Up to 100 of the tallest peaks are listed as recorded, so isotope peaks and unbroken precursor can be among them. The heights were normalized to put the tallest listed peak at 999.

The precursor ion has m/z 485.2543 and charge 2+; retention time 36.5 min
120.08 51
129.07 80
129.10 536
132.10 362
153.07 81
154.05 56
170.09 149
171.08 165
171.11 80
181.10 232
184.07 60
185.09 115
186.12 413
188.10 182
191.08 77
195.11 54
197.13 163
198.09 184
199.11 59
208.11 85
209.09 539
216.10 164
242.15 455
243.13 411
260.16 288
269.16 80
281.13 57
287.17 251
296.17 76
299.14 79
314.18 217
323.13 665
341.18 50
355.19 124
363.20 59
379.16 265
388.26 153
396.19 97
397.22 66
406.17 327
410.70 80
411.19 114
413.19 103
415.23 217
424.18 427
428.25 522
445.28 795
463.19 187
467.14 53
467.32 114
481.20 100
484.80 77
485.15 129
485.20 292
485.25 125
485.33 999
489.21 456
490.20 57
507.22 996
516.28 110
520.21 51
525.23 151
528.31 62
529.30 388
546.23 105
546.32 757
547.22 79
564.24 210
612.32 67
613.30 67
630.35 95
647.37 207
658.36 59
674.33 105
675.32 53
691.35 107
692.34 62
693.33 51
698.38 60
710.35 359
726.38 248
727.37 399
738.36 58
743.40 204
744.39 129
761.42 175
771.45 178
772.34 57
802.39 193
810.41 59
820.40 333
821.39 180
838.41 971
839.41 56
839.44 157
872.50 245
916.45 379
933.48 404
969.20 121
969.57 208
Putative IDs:
  (pyro)-QPNTTGKQL - almost certain
Modifications: cyclisation to pyroglutamate on the N-terminus | Molecular formula: C41H68N12O15 | Precursor error: +1.4 ppm | Matched intensity: 58% | Bonds covered: 7 of 8 | Order not shown by the fragments: Q1-P2
Matched peaks: [(507.22, "b5-H2O+"), (838.41, "b8+"), (445.28, "y4+"), (546.32, "y5+"), (323.13, "b3+"), (209.09, "b2+"), (428.25, "y4-NH3+"), (242.15, "y2-H2O+"), (424.18, "b4+"), (186.12, "int(GK)"), (243.13, "y2-NH3+"), (529.30, "y5-NH3+"), (132.10, "y1+"), (710.35, "b7+"), (820.40, "b8-H2O+"), (406.17, "b4-H2O+"), (260.16, "y2+"), (287.17, "int(TGK)"), (181.10, "a2+"), (314.18, "int(GKQ)"), (415.23, "int(TGKQ)"), (564.24, "b6-H2O+"), (647.37, "y6+"), (743.40, "y7-H2O+"), (198.09, "int(NT-H2O)"), (188.10, "int(NT-CO)"), (761.42, "y7+"), (216.10, "int(NT)"), (388.26, "y3+"), (525.23, "b5+"), (744.39, "y7-NH3+"), (411.19, "b8-NH3++"), (396.19, "a4+"), (630.35, "y6-NH3+"), (269.16, "int(TGK-H2O)"), (410.70, "b8-H2O++"), (191.08, "b2-H2O+"), (528.31, "y5-H2O+"), (692.34, "b7-H2O+"), (810.41, "a8+"), (839.41, "b8+ isotope"), (693.33, "b7-NH3+")]

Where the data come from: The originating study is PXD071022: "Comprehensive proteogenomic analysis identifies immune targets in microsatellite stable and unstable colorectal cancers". The sample derives from Homo sapiens. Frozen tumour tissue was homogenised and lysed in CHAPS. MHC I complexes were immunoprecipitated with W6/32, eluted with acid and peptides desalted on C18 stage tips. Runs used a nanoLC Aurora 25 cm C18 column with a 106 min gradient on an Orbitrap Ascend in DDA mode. Sample conditions: material: primary tumor tissue (colon); clinical group: mucinous adenocarcinoma; extract: HLA class I peptides (W6/32 immunoprecipitation). Measurement was carried out with no protease digestion. Run on Orbitrap Ascend.